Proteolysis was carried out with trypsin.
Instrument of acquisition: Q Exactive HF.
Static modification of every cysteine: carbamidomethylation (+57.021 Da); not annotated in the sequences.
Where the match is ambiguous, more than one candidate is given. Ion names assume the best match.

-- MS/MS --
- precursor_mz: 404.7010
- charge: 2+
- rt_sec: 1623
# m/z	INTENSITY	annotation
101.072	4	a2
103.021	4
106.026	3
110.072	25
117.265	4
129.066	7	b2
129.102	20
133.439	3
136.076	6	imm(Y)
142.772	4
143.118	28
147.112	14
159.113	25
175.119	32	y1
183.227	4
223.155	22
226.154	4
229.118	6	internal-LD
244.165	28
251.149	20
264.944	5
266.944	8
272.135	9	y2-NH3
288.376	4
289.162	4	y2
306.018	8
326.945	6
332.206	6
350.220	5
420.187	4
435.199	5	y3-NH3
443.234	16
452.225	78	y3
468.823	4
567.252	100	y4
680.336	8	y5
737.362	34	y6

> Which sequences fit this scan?
AGLDYNR (99%)

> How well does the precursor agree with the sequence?
A theoretical m/z of 404.7010 puts the error at -0.1 ppm.